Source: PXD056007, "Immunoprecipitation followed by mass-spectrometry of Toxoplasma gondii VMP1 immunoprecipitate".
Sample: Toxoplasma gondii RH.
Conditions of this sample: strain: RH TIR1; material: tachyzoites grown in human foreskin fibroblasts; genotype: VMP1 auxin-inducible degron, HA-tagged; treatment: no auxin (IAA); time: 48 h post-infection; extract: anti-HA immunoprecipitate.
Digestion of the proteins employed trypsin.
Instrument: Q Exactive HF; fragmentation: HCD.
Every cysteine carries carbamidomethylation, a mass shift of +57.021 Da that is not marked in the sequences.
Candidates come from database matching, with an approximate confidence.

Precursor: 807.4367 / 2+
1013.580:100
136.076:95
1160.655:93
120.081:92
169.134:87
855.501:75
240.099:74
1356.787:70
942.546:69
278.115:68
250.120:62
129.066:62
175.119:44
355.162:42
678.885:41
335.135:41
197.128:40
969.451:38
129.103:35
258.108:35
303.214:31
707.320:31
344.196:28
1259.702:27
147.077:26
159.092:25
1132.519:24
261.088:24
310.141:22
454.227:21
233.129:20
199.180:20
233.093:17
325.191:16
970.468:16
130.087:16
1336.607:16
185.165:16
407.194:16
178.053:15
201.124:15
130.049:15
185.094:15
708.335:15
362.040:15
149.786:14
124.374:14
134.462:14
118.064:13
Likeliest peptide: [Acetyl]-SQPVFASPLNVEKR [secure]
Modifications: acetylation on the N-terminus
Formula: C72H116N20O22
Theoretical neutral mass: 1612.8573 Da
Error: +1.0 ppm
Intensity explained: 55%
Protein match: Nucleoredoxin (BN1205_023230, A0A0F7UXJ4)
Residues: 2-15
Organism: Toxoplasma gondii
Order taken from the database: P8-E12
Peak assignments:
  1013.580 y9
  1160.655 y10
  120.081 immonium F
  169.134 int. PV-CO
  855.501 y7
  240.099 b2-H2O
  1356.787 y12
  942.546 y8
  175.119 y1
  355.162 b3
  678.885 y12²⁺
  197.128 int. PV
  258.108 b2
  303.214 y2
  344.196 int. PVF
  1259.702 y11
  454.227 b4
  130.049 b1
  185.094 int. SP